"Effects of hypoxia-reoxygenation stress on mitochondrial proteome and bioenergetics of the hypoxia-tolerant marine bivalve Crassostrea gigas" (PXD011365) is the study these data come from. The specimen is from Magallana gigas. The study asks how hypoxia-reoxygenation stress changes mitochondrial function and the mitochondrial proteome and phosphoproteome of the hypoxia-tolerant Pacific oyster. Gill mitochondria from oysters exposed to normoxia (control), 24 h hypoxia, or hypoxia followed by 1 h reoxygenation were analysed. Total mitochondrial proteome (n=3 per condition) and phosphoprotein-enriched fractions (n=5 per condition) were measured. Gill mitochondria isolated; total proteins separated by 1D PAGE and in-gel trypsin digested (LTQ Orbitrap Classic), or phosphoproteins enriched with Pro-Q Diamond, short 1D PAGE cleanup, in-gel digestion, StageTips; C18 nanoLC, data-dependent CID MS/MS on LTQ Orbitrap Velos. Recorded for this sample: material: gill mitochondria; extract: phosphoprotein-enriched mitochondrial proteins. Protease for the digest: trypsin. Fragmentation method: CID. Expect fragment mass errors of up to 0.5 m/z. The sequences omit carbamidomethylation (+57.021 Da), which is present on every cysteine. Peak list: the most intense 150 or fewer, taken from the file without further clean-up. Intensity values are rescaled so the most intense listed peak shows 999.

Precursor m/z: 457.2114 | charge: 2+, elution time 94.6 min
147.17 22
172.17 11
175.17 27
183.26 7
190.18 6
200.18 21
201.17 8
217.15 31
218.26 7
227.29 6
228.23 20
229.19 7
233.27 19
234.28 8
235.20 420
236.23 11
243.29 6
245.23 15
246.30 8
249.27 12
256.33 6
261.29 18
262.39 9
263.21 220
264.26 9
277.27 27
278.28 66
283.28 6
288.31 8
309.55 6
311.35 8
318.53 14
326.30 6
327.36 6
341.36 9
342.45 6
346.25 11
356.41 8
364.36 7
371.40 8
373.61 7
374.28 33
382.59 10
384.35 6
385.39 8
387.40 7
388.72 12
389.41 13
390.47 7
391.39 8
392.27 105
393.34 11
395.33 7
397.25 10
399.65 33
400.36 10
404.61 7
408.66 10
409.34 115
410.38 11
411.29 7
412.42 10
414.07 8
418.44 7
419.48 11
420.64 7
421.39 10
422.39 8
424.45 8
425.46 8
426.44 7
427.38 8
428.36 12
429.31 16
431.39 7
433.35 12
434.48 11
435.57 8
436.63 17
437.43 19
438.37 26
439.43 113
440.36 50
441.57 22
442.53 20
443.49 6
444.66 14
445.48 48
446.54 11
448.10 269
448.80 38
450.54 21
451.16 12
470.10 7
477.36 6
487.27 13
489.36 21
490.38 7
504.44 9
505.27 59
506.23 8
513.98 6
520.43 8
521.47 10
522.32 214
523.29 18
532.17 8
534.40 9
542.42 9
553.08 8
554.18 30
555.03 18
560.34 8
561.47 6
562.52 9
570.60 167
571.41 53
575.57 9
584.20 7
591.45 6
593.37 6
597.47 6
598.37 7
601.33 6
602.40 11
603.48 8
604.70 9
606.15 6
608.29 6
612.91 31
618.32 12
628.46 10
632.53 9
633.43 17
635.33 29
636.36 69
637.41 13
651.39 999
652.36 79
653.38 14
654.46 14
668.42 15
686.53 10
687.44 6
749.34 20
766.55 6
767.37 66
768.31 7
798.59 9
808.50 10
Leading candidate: DFEIMMK, probability 0.99
Calculated monoisotopic mass: 912.4085 Da
Matched intensity: 60%
Backbone bonds with an ion: 5 of 6
Neutral mass: 912.408 Da
Peak annotations: y5 (651.39), a2 (235.20), precursor-H2O²⁺ (448.10), b2 (263.21), y4 (522.32), y3 (409.34), b3 (392.27), y5 iso1 (652.36), b5 (636.36), b6 (767.37), y2 (278.28), b4 (505.27), b3-H2O (374.28), y1 (147.17), y4 iso1 (523.29), b5 iso1 (637.41), y3 iso1 (410.38), b3 iso1 (393.34), b4 iso1 (506.23), b6 iso1 (768.31)